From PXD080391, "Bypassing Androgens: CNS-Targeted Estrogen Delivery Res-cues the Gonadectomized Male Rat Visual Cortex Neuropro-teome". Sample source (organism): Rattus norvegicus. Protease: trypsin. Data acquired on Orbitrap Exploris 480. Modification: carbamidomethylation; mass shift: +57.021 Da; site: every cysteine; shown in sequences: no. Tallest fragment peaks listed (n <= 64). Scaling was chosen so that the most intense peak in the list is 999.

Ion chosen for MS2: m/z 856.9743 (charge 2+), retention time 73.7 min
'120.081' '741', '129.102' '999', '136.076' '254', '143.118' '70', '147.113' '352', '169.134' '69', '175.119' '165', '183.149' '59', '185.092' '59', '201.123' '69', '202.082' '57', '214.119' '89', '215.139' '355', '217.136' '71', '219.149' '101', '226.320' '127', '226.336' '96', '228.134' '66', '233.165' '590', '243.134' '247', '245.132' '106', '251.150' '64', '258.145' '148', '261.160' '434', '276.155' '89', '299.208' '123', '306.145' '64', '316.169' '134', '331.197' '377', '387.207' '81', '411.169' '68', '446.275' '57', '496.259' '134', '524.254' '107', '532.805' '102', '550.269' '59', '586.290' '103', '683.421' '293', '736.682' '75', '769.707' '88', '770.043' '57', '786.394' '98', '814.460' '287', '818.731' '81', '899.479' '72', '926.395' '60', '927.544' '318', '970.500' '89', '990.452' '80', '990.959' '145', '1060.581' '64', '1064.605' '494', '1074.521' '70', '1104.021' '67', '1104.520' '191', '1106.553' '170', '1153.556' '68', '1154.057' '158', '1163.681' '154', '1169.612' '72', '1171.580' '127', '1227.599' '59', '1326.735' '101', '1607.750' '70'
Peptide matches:
- LMAAYVHLMPALVQR | 0.99
Modified residues: none
Theoretical neutral mass: 1711.9266 Da
Explained intensity: 27%
Bond coverage: 9 of 14
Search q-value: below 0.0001
Observed mass: 1711.934 Da
Residues whose order the peaks leave open: L1-M2, P10-Q14
Marked peaks:
136.076,imm. Y
175.119,y1
217.136,a2
245.132,b2
306.145,AAY internal
316.169,b3
387.207,b4
532.805,y9^2+
550.269,b5
683.421,y6
786.394,b7
814.460,y7
899.479,b8
927.544,y8
1064.605,y9
1163.681,y10
1326.735,y11